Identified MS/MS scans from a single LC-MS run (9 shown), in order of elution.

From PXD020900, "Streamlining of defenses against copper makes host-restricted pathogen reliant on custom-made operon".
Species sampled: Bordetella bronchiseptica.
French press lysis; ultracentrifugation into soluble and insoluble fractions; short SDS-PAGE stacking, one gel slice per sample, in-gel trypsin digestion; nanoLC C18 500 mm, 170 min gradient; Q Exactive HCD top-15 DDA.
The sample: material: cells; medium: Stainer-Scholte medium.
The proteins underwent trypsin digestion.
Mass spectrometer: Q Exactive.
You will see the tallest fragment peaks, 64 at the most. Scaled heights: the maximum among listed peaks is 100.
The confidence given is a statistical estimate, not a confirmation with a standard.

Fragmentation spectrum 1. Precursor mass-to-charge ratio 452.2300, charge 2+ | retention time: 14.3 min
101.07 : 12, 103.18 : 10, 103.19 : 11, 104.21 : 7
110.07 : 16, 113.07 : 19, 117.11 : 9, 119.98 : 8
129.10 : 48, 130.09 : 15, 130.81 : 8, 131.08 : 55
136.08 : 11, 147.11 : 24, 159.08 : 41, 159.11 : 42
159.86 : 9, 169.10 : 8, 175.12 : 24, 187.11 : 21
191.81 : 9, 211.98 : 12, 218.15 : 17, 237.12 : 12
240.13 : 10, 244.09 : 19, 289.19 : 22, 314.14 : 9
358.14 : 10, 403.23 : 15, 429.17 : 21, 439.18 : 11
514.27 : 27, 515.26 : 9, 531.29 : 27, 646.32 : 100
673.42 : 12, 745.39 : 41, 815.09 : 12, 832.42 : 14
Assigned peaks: 147.11 [y1 +K]; 218.15 [y2 +A]; 289.19 [y3 +A]; 403.23 [y4 +N]; 531.29 [y5 +Q]; 646.32 [y6 +D]; 745.39 [y7 +V]; 832.42 [y8 +S]; 159.08 [b2 +AS]; 129.10 [y1-H2O]; 130.09 [y1-NH3]; 514.27 [y5-NH3]; 240.13 [b3-H2O]; 131.08 [a2]; 159.11 [int. SV-CO]; 169.10 [int. SV-H2O]; 187.11 [int. SV]; 244.09 [int. DQ]; 358.14 [int. DQN]; 429.17 [int. DQNA]; 101.07 [immonium Q]
ID: ASVDQNAAK
Estimated probability: 99%
Close rivals: none found
Modifications: none
Theoretical neutral mass: 902.4458 Da
Precursor mass error: -0.3 ppm
Share of listed intensity explained: 73%
Source protein: Tryptophan--tRNA ligase (trpS, Q7WGI7)
Protein positions: 113-121
Species: Bordetella bronchiseptica
Order not fixed by the main ion series: none

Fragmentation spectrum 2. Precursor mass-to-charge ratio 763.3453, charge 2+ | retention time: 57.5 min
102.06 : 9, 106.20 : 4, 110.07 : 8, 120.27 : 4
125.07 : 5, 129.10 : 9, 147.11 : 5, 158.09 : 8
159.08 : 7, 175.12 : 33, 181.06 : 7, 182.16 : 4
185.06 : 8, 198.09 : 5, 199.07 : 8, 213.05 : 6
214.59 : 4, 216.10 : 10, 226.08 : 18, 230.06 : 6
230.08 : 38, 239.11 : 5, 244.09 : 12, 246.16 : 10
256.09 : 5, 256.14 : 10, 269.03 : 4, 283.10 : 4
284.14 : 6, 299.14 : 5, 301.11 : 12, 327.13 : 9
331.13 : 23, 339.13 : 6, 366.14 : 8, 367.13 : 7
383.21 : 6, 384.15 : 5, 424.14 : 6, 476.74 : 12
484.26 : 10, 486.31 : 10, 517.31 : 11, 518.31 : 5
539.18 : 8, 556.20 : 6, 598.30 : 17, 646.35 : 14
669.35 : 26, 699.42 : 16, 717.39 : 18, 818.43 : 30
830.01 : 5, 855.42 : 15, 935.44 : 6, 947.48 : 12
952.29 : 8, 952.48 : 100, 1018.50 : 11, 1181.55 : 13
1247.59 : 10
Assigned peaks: 175.12 [y1 +R]; 246.16 [y2 +A]; 383.21 [y3 +H]; 484.26 [y4 +T]; 598.30 [y5 +N]; 669.35 [y6 +A]; 855.42 [y7 +W]; 952.48 [y8 +P]; 476.74 [y8++]; 1181.55 [y11 +GGD]; 244.09 [b2 +EN]; 158.09 [y1-NH3]; 935.44 [y8-NH3]; 226.08 [b2-H2O]; 327.13 [b3-H2O]; 384.15 [b4-H2O]; 556.20 [b6-H2O]; 102.06 [a1]; 216.10 [a2]; 159.08 [int. TG]; 230.08 [int. GGD]; 239.11 [int. TH]; 256.14 [int. PW-CO]; 284.14 [int. PW]; 331.13 [int. TGGD]; 110.07 [immonium H]
ID: ENTGGDPWANTHAR
Estimated probability: 99%
Close rivals: none found
Modifications: none
Theoretical neutral mass: 1524.6706 Da
Precursor mass error: +3.6 ppm
Share of listed intensity explained: 59%
Source protein: 3-hydroxyisobutyryl-CoA hydrolase (BB2631, A0A0H3LVT2)
Protein positions: 81-94
Species: Bordetella bronchiseptica
Order not fixed by the main ion series: E1-N2, G4-D6

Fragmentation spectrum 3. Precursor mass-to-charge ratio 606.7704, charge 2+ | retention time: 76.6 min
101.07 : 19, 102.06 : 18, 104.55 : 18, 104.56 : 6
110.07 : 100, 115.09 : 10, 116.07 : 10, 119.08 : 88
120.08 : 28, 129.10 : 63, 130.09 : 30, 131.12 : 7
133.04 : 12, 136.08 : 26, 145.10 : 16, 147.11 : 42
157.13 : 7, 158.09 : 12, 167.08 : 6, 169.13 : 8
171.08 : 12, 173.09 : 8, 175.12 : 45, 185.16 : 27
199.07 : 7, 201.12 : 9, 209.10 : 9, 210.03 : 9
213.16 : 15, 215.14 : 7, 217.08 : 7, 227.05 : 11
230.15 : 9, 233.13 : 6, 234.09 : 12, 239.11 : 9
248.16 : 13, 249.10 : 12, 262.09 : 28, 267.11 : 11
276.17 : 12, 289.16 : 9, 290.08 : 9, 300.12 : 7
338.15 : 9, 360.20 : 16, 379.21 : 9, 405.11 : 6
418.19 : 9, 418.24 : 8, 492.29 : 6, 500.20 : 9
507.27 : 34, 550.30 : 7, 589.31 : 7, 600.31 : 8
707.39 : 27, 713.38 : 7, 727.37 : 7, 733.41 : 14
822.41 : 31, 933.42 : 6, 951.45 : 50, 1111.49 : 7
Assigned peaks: 175.12 [y1 +R]; 289.16 [y2 +N]; 360.20 [y3 +A]; 507.27 [y4 +F]; 707.39 [y6 +TV]; 822.41 [y7 +D]; 951.45 [y8 +E]; 1111.49 [y9 +C(cam)]; 262.09 [b2 +TC(cam)]; 158.09 [y1-NH3]; 589.31 [y5-NH3]; 234.09 [a2]; 405.11 [int. C(cam)ED]; 102.06 [immonium E]; 120.08 [immonium F]; 133.04 [immonium C(cam)]
ID: TC(cam)EDTVFANR
Estimated probability: 99%
Close rivals: none found
Modifications: carbamidomethylation on C2
Theoretical neutral mass: 1211.5241 Da
Precursor mass error: +1.8 ppm
Share of listed intensity explained: 31%
Source protein: UvrABC system protein C (uvrC, Q7WH66)
Protein positions: 153-162
Species: Bordetella bronchiseptica
Order not fixed by the main ion series: T5-V6

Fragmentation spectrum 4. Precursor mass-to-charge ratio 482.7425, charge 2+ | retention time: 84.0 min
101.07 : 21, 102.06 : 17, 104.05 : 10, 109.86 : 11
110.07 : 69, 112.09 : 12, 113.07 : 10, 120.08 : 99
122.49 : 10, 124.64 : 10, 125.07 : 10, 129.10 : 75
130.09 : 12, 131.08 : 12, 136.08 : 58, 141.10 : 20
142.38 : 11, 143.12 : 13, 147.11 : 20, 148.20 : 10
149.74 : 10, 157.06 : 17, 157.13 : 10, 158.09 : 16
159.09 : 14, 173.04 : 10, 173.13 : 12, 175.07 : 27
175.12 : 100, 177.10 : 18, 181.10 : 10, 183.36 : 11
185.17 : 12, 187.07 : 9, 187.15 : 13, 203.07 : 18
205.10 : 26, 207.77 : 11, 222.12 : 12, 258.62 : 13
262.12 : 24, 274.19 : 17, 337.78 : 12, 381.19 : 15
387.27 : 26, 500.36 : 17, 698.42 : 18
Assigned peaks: 175.12 [y1 +R]; 274.19 [y2 +V]; 387.27 [y3 +I]; 500.36 [y4 +L]; 203.07 [b2 +SD]; 158.09 [y1-NH3]; 698.42 [y6-CH4SO]; 175.07 [a2]; 104.05 [immonium M]; 112.09 [immonium R-NH3]
ID: SDDM(ox)LIVR
Estimated probability: 99%
Close rivals: none found
Modifications: oxidation on M4
Theoretical neutral mass: 963.4695 Da
Precursor mass error: +0.9 ppm
Share of listed intensity explained: 26%
Order not fixed by the main ion series: S1-D2, D3-M4

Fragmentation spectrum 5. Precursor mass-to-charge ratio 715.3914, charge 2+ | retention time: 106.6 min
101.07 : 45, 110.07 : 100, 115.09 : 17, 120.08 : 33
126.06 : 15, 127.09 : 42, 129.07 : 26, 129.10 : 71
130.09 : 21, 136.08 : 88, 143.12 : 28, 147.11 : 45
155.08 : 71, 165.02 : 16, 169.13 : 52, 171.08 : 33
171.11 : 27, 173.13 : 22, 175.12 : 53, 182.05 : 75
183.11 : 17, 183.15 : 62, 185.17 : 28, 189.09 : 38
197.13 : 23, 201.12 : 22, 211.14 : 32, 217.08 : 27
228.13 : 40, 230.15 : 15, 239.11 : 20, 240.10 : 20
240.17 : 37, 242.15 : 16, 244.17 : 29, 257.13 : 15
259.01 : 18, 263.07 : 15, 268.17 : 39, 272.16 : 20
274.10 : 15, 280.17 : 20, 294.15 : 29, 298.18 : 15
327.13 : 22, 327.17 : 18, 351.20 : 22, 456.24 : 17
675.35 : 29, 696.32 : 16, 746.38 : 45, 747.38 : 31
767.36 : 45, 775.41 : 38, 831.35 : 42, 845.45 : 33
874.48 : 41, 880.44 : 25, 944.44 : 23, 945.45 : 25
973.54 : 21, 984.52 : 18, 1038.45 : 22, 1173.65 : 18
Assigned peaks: 175.12 [y1 +R]; 775.41 [y8]; 874.48 [y9 +V]; 973.54 [y10 +V]; 1173.65 [y12 +SI]; 257.13 [b2 +QQ]; 239.11 [b2-H2O]; 240.10 [b2-NH3]; 327.13 [b3-NH3]; 101.07 [a1]
ID: QQSIVVGAGSNLTR
Estimated probability: 90%
Close rivals: none found
Modifications: none
Theoretical neutral mass: 1428.7685 Da
Precursor mass error: -0.2 ppm
Share of listed intensity explained: 14%
Source protein: Outer membrane autotransporter barrel domain protein (L490_2086, A0ABR4R9F5)
Protein positions: 305-318
Species: Bordetella bronchiseptica
Order not fixed by the main ion series: S3-I4, G7-T13

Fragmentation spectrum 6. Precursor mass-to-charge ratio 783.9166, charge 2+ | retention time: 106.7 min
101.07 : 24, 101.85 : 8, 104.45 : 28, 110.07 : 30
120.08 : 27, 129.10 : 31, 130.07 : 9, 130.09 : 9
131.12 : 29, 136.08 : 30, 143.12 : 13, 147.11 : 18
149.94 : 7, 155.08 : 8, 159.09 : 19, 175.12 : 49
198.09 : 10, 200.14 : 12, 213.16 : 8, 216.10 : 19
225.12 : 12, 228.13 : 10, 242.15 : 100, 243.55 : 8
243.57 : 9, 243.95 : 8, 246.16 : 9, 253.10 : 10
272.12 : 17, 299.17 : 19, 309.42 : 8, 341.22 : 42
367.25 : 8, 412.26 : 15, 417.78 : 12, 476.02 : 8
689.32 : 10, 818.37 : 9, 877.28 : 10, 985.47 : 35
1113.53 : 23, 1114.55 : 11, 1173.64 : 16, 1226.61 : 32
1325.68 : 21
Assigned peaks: 175.12 [y1 +R]; 985.47 [y9]; 1113.53 [y10 +Q]; 1226.61 [y11 +L]; 1325.68 [y12 +V]; 242.15 [b2 +LQ]; 341.22 [b3 +V]; 225.12 [b2-NH3]; 200.14 [int. QV-CO]; 213.16 [int. VL]; 228.13 [int. QV]; 412.26 [int. VLQA]; 101.07 [immonium Q]; 110.07 [immonium H]
ID: LQVLQAETGLSHDR
Estimated probability: 90%
Close rivals: none found
Modifications: none
Theoretical neutral mass: 1565.8162 Da
Precursor mass error: +1.6 ppm
Share of listed intensity explained: 49%
Source protein: Flagellar transcriptional regulator FlhC (flhC, A0ABR4RG26)
Protein positions: 26-39
Species: Bordetella bronchiseptica
Order not fixed by the main ion series: L1-Q2, A6-D13

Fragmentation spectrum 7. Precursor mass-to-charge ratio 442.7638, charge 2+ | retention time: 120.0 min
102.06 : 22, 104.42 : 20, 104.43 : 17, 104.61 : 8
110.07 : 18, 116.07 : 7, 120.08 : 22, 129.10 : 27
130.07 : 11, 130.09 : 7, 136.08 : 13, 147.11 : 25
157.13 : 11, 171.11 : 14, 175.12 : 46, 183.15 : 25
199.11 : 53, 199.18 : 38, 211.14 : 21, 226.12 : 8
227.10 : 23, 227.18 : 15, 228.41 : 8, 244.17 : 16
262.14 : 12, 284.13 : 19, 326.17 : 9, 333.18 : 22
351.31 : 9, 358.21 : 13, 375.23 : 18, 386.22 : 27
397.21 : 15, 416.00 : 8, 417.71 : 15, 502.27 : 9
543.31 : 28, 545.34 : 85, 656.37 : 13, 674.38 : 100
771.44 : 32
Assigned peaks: 175.12 [y1 +R]; 375.23 [y3 +SL]; 545.34 [y5 +GL]; 674.38 [y6 +E]; 771.44 [y7 +P]; 386.22 [y7++]; 211.14 [b2 +LP]; 397.21 [b4 +EG]; 358.21 [y3-NH3]; 656.37 [y6-H2O]; 183.15 [a2]; 171.11 [int. GL]; 199.11 [int. PE-CO]; 227.10 [int. PE]; 284.13 [int. PEG]; 102.06 [immonium E]
ID: LPEGLSLR
Estimated probability: 99%
Close rivals: none found
Modifications: none
Theoretical neutral mass: 883.5127 Da
Precursor mass error: +0.4 ppm
Share of listed intensity explained: 58%
Source protein: Probable zinc-binding dehydrogenase (BB4795, A0A0H3LTD8)
Protein positions: 112-119
Species: Bordetella bronchiseptica
Order not fixed by the main ion series: S6-L7

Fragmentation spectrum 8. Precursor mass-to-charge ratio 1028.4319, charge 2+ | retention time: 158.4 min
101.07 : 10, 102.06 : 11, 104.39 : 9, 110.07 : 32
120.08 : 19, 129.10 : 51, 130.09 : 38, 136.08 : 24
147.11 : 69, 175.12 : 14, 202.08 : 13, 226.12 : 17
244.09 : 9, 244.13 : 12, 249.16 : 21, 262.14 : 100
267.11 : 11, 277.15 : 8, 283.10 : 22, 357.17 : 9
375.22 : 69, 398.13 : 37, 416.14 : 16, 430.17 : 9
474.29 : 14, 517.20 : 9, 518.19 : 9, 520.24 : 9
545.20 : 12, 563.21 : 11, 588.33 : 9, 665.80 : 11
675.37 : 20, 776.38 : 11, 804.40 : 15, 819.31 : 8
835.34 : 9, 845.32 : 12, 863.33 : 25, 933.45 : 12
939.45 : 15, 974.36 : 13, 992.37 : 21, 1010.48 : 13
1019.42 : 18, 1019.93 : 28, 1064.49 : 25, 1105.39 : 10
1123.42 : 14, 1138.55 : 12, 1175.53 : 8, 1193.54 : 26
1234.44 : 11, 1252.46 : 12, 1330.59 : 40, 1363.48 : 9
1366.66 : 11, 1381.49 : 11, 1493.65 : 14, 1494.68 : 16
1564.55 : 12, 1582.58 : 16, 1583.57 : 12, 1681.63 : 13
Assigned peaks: 147.11 [y1 +K]; 262.14 [y2 +D]; 375.22 [y3 +L]; 474.29 [y4 +V]; 588.33 [y5 +N]; 675.37 [y6 +S]; 804.40 [y7 +E]; 933.45 [y8 +E]; 1064.49 [y9 +M]; 1193.54 [y10 +E]; 1330.59 [y11 +H]; 665.80 [y11++]; 1493.65 [y12 +Y]; 416.14 [b4]; 563.21 [b5 +F]; 863.33 [b7 +YH]; 992.37 [b8 +E]; 1123.42 [b9 +M]; 1252.46 [b10 +E]; 1381.49 [b11 +E]; 1582.58 [b13 +SN]; 1681.63 [b14 +V]; 129.10 [y1-H2O]; 130.09 [y1-NH3]; 244.13 [y2-H2O]; 1175.53 [y10-H2O]; 283.10 [b3-H2O]; 398.13 [b4-H2O]; 545.20 [b5-H2O]; 845.32 [b7-H2O]; 974.36 [b8-H2O]; 1105.39 [b9-H2O]; 1234.44 [b10-H2O]; 1363.48 [b11-H2O]; 1564.55 [b13-H2O]; 102.06 [a1]; 835.34 [a7]; 1019.42 [parent-H2O++]; 1019.93 [parent-NH3++]; 202.08 [int. SN]; 267.11 [int. HE]; 430.17 [int. YHE]; 110.07 [immonium H]; 120.08 [immonium F]; 136.08 [immonium Y]
ID: EGNDFYHEMEESNVLDK
Estimated probability: 99%
Close rivals: none found
Modifications: none
Theoretical neutral mass: 2054.8528 Da
Precursor mass error: -1.7 ppm
Share of listed intensity explained: 82%
Source protein: ATP synthase subunit beta (atpD, Q7WEM9)
Protein positions: 191-207
Species: Bordetella bronchiseptica
Order not fixed by the main ion series: E1-D4

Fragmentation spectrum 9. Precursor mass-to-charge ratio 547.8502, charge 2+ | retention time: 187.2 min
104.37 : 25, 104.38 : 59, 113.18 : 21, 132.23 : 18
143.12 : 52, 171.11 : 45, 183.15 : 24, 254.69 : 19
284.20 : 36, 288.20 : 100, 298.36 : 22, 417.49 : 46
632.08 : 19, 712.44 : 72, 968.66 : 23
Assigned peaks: 288.20 [y2 +LR]; 712.44 [y6]; 171.11 [b2 +GI]; 284.20 [b3 +I]; 143.12 [a2]
ID: GIIVPIVDLR
Estimated probability: 90%
Close rivals: none found
Modifications: none
Theoretical neutral mass: 1093.6859 Da
Precursor mass error: -0.1 ppm
Share of listed intensity explained: 52%
Source protein: Chemotaxis protein CheW (cheW, A0ABR4REA5)
Protein positions: 65-74
Species: Bordetella bronchiseptica
Order not fixed by the main ion series: G1-I2, P5-D8, L9-R10